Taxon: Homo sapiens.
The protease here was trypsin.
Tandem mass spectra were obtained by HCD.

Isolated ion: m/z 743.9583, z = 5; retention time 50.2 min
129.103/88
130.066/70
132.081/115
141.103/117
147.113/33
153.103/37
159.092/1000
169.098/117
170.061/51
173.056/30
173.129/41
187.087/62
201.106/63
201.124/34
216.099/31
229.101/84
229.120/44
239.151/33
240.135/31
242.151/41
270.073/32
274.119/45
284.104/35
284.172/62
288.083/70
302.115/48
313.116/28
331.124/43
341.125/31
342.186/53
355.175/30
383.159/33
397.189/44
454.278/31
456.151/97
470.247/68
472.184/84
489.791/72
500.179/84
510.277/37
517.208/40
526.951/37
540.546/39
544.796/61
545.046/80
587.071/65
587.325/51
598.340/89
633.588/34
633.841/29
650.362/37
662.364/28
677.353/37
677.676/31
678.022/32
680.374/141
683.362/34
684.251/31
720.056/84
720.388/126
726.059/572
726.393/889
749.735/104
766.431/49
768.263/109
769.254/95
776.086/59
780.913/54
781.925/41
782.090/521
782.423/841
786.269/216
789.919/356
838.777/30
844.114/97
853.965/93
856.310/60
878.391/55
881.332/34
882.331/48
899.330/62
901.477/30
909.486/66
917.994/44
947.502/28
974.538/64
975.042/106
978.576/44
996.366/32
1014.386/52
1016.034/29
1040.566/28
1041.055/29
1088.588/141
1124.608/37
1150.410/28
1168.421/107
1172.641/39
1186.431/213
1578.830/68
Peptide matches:
1. (-17.03)-QSDWNGDLDGDWPAPMLQKPPYQDGLKPEGIHK - 99%
Modifications: cyclisation to pyroglutamate on the N-terminus
Elemental formula: C167H243N43O52S
Monoisotopic mass: 3714.7413 Da
Mass error: +3.7 ppm
Intensity explained: 77%
Protein match: Calreticulin-3 (CALR3, Q96L12)
Location: 240-272
Organism: Homo sapiens
Neutral mass: 3714.755 Da
Fragment ions: 147.11 = y(1) | 284.17 = y(2) | 454.28 = y(4) | 680.37 = y(6) | 978.58 = y(9) | 489.79 = y(9)++ | 1578.83 = y(14) | 789.92 = y(14)++ | 526.95 = y(14)+++ | 853.97 = y(15)++ | 917.99 = y(16)++ | 974.54 = y(17)++ | 1088.59 = y(19)++ | 726.06 = y(19)+++ | 749.74 = y(20)+++ | 1172.64 = y(21)++ | 782.09 = y(21)+++ | 844.11 = y(22)+++ | 500.18 = b(4) | 786.27 = b(7) | 1014.39 = b(9) | 1186.43 = b(11) | 129.10 = y(1)-H2O | 662.36 = y(6)-H2O | 780.91 = y(14)-H2O++ | 909.49 = y(16)-NH3++ | 768.26 = b(7)-H2O | 882.33 = b(8)-NH3 | 996.37 = b(9)-H2O | 1168.42 = b(11)-H2O | 472.18 = a(4) | 141.10 = PA-CO internal | 169.10 = PA internal | 173.06 = GD internal | 201.11 = PM-CO internal | 201.12 = DL-CO internal | 229.10 = PM internal | 229.12 = DL internal | 242.15 = LQ internal | 274.12 = DW-CO internal | 288.08 = DGD internal | 302.12 = DW internal | 342.19 = PML internal | 355.18 = WPA internal | 397.19 = PAPM internal | 470.25 = PMLQ internal | 510.28 = PAPML internal | 598.34 = PMLQK internal | 159.09 = imm(W) | 726.39 = y(19)+++ M+1 | 782.42 = y(21)+++ M+1 | 975.04 = y(17)++ M+1